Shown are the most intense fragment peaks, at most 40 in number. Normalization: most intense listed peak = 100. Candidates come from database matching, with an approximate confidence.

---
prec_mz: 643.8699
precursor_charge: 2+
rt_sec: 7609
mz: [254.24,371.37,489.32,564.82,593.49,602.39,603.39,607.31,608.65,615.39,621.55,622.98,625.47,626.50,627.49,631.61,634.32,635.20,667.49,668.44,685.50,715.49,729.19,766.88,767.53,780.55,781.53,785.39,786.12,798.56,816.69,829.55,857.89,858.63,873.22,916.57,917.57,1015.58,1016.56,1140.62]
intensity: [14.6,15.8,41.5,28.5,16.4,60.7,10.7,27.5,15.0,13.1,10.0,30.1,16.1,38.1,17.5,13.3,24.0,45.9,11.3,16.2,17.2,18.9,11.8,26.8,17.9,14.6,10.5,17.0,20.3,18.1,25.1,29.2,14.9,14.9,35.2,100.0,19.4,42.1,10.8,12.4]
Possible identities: {"ASIVSNIINDLK": 0.99}
Matched intensity: 58%
Cleavages seen: 9 of 11
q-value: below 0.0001
Interpreted peaks: 489.32 [y4], 602.39 [y5 +I], 715.49 [y6 +I], 829.55 [y7 +N], 916.57 [y8 +S], 1015.58 [y9 +V], 564.82 [y10++ +I], 608.65 [y11++ +S], 371.37 [b4], 685.50 [b7 +SNI], 798.56 [b8 +I], 1140.62 [b11 +NDL], 254.24 [b3-H2O], 667.49 [b7-H2O], 668.44 [b7-NH3], 780.55 [b8-H2O], 635.20 [parent-H2O++], 603.39 [y5 13C], 917.57 [y8 13C], 1016.56 [y9 13C]

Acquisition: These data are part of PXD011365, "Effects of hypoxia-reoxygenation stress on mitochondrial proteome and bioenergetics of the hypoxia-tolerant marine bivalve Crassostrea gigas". This one is from Magallana gigas. Conditions of this sample: material: gill mitochondria; extract: phosphoprotein-enriched mitochondrial proteins. Protein cleavage by trypsin. Precursor fragmentation: CID. Fragment m/z values are accurate only to about 0.5.